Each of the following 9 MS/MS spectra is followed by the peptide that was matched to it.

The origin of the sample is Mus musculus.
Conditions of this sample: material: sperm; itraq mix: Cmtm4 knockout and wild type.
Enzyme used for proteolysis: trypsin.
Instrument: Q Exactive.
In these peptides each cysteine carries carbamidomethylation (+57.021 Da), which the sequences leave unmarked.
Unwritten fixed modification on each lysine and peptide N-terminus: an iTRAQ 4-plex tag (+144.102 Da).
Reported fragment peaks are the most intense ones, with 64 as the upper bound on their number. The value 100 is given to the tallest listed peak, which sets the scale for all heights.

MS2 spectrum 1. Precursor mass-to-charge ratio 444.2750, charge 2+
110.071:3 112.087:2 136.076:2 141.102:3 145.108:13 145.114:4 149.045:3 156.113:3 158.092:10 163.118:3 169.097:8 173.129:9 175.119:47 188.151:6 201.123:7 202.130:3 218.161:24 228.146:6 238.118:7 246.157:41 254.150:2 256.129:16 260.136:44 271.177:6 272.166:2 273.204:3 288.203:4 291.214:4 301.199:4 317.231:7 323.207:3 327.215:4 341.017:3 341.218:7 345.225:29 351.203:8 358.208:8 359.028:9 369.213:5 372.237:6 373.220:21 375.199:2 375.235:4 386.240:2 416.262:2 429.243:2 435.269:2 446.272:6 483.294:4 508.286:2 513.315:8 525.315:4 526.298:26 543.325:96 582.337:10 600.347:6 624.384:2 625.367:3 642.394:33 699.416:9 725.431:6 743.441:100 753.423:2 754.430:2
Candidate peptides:
  TVPASIR, 99%
Residues the ladder does not order: none
Fragment assignments: 112.087 [Imm-R-NH3] | 141.102 [int PA-CO] | 145.108 [tag ion] | 158.092 [y1-NH3] | 169.097 [int PA] | 173.129 [int SI-CO] | 175.119 [y1] | 201.123 [int SI] | 218.161 [a1] | 238.118 [int PAS-H2O] | 246.157 [b1] | 256.129 [int PAS] | 271.177 [y2-NH3] | 272.166 [y5^2+] | 288.203 [y2] | 317.231 [a2] | 327.215 [b2-H2O] | 345.225 [b2] | 358.208 [y3-NH3] | 369.213 [int PASI] | 375.235 [y3] | 429.243 [y4-NH3] | 435.269 [precursor-H2O^2+] | 446.272 [y4] | 513.315 [b4] | 525.315 [y5-H2O] | 526.298 [y5-NH3] | 543.325 [y5] | 582.337 [b5-H2O] | 600.347 [b5] | 624.384 [y6-H2O] | 625.367 [y6-NH3] | 642.394 [y6]

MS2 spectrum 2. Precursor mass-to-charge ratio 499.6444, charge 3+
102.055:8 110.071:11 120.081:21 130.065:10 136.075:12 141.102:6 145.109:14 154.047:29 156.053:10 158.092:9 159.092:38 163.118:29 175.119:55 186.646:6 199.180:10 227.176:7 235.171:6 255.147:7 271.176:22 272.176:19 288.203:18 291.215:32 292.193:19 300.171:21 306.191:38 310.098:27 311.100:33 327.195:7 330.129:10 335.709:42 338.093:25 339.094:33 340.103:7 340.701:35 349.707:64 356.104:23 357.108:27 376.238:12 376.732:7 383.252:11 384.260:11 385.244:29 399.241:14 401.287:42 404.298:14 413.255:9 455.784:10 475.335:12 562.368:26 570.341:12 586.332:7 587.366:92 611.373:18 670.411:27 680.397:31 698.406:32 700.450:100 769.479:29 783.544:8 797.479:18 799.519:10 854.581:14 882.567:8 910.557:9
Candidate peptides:
  RVPNSVLWLLR, 99%
Residues the ladder does not order: R1-N4
Fragment assignments: 145.109 [tag ion] | 158.092 [y1-NH3] | 159.092 [Imm-W] | 175.119 [y1] | 199.180 [int LL-CO] | 227.176 [int LL] | 271.176 [y2-NH3] | 272.176 [int LW-CO] | 288.203 [y2] | 300.171 [int LW] | 306.191 [b4^2+] | 340.701 [b5-H2O^2+] | 349.707 [b5^2+] | 383.252 [b2-NH3] | 384.260 [y3-NH3] | 399.241 [b6^2+] | 401.287 [y3] | 413.255 [int LWL] | 455.784 [b7^2+] | 570.341 [y4-NH3] | 587.366 [y4] | 611.373 [b4] | 670.411 [a5] | 680.397 [b5-H2O] | 698.406 [b5] | 700.450 [y5] | 769.479 [a6] | 797.479 [b6] | 799.519 [y6] | 882.567 [a7] | 910.557 [b7]

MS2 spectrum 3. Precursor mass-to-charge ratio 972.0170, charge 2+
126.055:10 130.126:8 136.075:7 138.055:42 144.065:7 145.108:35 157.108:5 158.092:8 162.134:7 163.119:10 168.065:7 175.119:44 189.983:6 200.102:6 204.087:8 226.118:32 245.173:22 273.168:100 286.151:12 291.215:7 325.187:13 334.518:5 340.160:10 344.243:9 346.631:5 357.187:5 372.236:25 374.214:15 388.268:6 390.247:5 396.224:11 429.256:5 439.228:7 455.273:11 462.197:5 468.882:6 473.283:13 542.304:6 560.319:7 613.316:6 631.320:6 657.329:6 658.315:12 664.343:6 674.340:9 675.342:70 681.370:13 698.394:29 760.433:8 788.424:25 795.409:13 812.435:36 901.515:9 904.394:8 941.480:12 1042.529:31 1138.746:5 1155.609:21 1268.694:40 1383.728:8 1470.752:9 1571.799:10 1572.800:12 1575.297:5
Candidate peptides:
  QVTSDLLTENPQVAQR, 99%
Residues the ladder does not order: P11-Q12, A14-Q15
Fragment assignments: 145.108 [tag ion] | 157.108 [y1-H2O] | 158.092 [y1-NH3] | 175.119 [y1] | 200.102 [int AQ] | 226.118 [int PQ] | 245.173 [a1] | 273.168 [b1] | 286.151 [y2-NH3] | 325.187 [int PQV] | 340.160 [int NPQ] | 344.243 [a2] | 357.187 [y3-NH3] | 372.236 [b2] | 374.214 [y3] | 396.224 [int PQVA] | 439.228 [int NPQV] | 455.273 [b3-H2O] | 473.283 [b3] | 542.304 [b4-H2O] | 560.319 [b4] | 657.329 [b5-H2O] | 658.315 [b5-NH3] | 675.342 [b5] | 681.370 [y6-NH3] | 698.394 [y6] | 760.433 [a6] | 788.424 [b6] | 795.409 [y7-NH3] | 812.435 [y7] | 901.515 [b7] | 941.480 [y8] | 1042.529 [y9] | 1155.609 [y10] | 1268.694 [y11] | 1383.728 [y12] | 1470.752 [b12] | 1571.799 [y14] | 1572.800 [y14 M+1]

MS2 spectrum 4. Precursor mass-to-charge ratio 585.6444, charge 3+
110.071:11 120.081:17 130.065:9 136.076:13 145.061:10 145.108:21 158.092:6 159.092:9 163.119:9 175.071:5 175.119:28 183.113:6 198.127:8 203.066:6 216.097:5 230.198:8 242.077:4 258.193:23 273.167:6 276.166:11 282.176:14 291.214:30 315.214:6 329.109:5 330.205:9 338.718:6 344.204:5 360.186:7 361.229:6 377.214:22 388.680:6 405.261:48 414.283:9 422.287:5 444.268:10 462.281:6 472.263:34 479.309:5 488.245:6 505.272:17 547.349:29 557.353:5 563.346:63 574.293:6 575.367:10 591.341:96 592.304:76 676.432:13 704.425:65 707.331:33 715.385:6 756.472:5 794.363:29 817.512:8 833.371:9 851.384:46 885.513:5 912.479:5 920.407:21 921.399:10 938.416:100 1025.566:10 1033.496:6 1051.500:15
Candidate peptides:
  IFWLLSGSDSQTTR, 99%
Residues the ladder does not order: none
Fragment assignments: 120.081 [Imm-F] | 145.061 [int SG] | 145.108 [tag ion] | 158.092 [y1-NH3] | 159.092 [Imm-W] | 175.071 [int SD-CO] | 175.119 [y1] | 203.066 [int SD] | 216.097 [int SQ] | 230.198 [a1] | 258.193 [b1] | 276.166 [y2] | 360.186 [y3-NH3] | 377.214 [y3] | 388.680 [y7-H2O^2+] | 405.261 [b2] | 488.245 [y4-NH3] | 505.272 [y4] | 563.346 [a3] | 574.293 [y5-H2O] | 591.341 [b3] | 592.304 [y5] | 676.432 [a4] | 704.425 [b4] | 707.331 [y6] | 794.363 [y7] | 817.512 [b5] | 833.371 [y8-H2O] | 851.384 [y8] | 920.407 [y9-H2O] | 938.416 [y9] | 1033.496 [y10-H2O] | 1051.500 [y10]

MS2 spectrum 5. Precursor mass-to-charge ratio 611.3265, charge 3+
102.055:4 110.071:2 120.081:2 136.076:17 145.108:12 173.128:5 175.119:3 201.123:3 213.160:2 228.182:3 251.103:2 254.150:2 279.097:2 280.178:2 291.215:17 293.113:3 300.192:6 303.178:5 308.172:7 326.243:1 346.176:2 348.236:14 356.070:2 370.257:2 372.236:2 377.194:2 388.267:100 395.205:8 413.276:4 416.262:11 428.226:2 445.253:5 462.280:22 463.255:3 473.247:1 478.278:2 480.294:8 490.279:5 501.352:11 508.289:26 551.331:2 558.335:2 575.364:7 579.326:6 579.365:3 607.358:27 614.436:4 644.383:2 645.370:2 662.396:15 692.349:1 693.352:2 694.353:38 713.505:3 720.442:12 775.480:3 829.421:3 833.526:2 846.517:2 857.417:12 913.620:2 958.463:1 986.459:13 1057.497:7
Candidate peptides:
  GTIYDYEALSLNGK, 99%
Residues the ladder does not order: G1-T2
Fragment assignments: 102.055 [Imm-E] | 136.076 [Imm-Y] | 145.108 [tag ion] | 173.128 [int LS-CO] | 201.123 [int LS] | 251.103 [int YD-CO] | 279.097 [int YD] | 291.215 [y1] | 293.113 [int YE] | 303.178 [b2] | 348.236 [y2] | 388.267 [a3] | 416.262 [b3] | 445.253 [y3-NH3] | 462.280 [y3] | 551.331 [a4] | 558.335 [y4-NH3] | 575.364 [y4] | 579.326 [b4] | 644.383 [y5-H2O] | 645.370 [y5-NH3] | 662.396 [y5] | 694.353 [b5] | 775.480 [y6] | 829.421 [a6] | 846.517 [y7] | 857.417 [b6] | 958.463 [a7] | 986.459 [b7] | 1057.497 [b8]

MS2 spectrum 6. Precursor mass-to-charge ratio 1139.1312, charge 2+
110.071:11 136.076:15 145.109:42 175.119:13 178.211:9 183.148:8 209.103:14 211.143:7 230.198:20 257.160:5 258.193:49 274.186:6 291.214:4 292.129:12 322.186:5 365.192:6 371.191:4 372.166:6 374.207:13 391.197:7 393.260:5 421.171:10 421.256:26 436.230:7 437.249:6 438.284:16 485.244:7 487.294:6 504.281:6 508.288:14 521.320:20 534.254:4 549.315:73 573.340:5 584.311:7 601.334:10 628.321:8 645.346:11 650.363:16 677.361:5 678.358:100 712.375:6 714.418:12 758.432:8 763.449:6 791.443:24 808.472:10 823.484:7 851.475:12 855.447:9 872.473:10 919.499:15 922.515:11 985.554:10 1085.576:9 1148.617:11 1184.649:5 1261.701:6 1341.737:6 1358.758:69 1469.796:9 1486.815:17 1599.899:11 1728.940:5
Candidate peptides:
  LYQELQPLYLNLHAYVR, 99%
Residues the ladder does not order: none
Fragment assignments: 110.071 [Imm-H] | 136.076 [Imm-Y] | 145.109 [tag ion] | 175.119 [y1] | 183.148 [int PL-CO] | 209.103 [int HA] | 211.143 [int PL] | 230.198 [a1] | 257.160 [y2-NH3] | 258.193 [b1] | 274.186 [y2] | 292.129 [int YQ] | 322.186 [int LHA] | 365.192 [int NLH] | 371.191 [int QEL] | 372.166 [int HAY] | 374.207 [int PLY] | 391.197 [int YLN] | 393.260 [a2] | 421.171 [int YQE] | 421.256 [b2] | 436.230 [int NLHA] | 437.249 [y3] | 487.294 [int PLYL] | 504.281 [int LYLN] | 508.288 [y4] | 521.320 [a3] | 534.254 [int YQEL] | 549.315 [b3] | 601.334 [int PLYLN] | 628.321 [y5-NH3] | 645.346 [y5] | 650.363 [a4] | 678.358 [b4] | 714.418 [int PLYLNL] | 758.432 [y6] | 763.449 [a5] | 791.443 [b5] | 855.447 [y7-NH3] | 872.473 [y7] | 919.499 [b6] | 985.554 [y8] | 1148.617 [y9] | 1261.701 [y10] | 1341.737 [y11-NH3] | 1358.758 [y11] | 1469.796 [y12-NH3] | 1486.815 [y12] | 1599.899 [y13] | 1728.940 [y14]

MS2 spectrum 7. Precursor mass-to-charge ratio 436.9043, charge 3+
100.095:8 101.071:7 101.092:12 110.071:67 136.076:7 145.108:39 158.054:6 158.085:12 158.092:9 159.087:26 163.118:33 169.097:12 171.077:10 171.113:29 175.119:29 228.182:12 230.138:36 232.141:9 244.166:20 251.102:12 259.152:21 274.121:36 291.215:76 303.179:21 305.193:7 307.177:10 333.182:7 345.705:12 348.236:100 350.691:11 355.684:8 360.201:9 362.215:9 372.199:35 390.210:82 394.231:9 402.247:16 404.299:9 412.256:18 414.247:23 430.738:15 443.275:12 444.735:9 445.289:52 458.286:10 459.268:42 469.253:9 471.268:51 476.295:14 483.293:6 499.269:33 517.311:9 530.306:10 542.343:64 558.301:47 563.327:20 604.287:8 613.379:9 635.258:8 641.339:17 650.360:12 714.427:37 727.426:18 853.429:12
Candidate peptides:
  ASSPATSSQGK, 99%
Residues the ladder does not order: A1-S2, P4-A5
Fragment assignments: 101.071 [Imm-Q] | 145.108 [tag ion] | 230.138 [y3-NH3^2+] | 291.215 [y1] | 303.179 [b2] | 348.236 [y2] | 362.215 [a3] | 372.199 [b3-H2O] | 390.210 [b3] | 458.286 [y3-H2O] | 459.268 [y3-NH3] | 469.253 [b4-H2O] | 476.295 [y3] | 530.306 [a5] | 558.301 [b5] | 563.327 [y4] | 641.339 [b6-H2O] | 650.360 [y5]

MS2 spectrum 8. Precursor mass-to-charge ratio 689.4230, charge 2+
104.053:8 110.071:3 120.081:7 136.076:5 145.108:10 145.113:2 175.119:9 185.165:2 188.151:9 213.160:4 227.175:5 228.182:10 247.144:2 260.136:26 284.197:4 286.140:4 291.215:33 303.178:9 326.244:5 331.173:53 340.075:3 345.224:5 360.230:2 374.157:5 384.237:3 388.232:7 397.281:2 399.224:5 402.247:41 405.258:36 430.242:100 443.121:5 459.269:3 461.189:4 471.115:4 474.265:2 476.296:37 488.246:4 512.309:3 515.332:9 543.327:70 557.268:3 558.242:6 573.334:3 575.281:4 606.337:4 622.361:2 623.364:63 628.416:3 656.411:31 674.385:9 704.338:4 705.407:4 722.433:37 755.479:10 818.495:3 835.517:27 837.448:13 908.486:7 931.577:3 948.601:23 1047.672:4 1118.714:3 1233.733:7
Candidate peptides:
  DAVLLVFANK, 99%
Residues the ladder does not order: none
Fragment assignments: 120.081 [Imm-F] | 145.108 [tag ion] | 185.165 [int VL-CO] | 213.160 [int VL] | 227.175 [int LL] | 247.144 [int VF] | 260.136 [b1] | 284.197 [int AVL] | 291.215 [y1] | 303.178 [a2] | 326.244 [int VLL] | 331.173 [b2] | 360.230 [int LVF] | 388.232 [y2-NH3] | 397.281 [int AVLL] | 402.247 [a3] | 405.258 [y2] | 430.242 [b3] | 459.269 [y3-NH3] | 476.296 [y3] | 515.332 [a4] | 543.327 [b4] | 606.337 [y4-NH3] | 623.364 [y4] | 628.416 [a5] | 656.411 [b5] | 705.407 [y5-NH3] | 722.433 [y5] | 755.479 [b6] | 818.495 [y6-NH3] | 835.517 [y6] | 931.577 [y7-NH3] | 948.601 [y7] | 1047.672 [y8] | 1118.714 [y9]

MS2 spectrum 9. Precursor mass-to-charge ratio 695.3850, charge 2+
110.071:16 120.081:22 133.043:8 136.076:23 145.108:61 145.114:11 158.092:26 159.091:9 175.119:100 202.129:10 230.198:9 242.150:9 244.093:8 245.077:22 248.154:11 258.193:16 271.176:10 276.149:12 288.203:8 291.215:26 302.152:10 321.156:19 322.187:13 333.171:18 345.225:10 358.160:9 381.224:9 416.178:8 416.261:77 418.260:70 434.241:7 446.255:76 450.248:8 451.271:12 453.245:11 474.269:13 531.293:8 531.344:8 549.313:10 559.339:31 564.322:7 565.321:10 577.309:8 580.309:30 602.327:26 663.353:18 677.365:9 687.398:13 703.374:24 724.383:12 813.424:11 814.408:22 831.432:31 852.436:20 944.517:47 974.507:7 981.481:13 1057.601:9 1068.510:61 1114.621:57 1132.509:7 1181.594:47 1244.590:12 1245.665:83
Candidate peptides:
  MGLIQTADQLR, 99%
Residues the ladder does not order: none
Fragment assignments: 145.108 [tag ion] | 158.092 [y1-NH3] | 175.119 [y1] | 242.150 [int IQ] | 244.093 [int DQ] | 248.154 [a1] | 271.176 [y2-NH3] | 276.149 [b1] | 288.203 [y2] | 333.171 [b2] | 416.178 [int QTAD] | 416.261 [y3] | 418.260 [a3] | 446.255 [b3] | 531.293 [y4] | 531.344 [a4] | 559.339 [b4] | 602.327 [y5] | 687.398 [b5] | 703.374 [y6] | 813.424 [y7-H2O] | 814.408 [y7-NH3] | 831.432 [y7] | 944.517 [y8] | 974.507 [b8] | 1057.601 [y9] | 1114.621 [y10]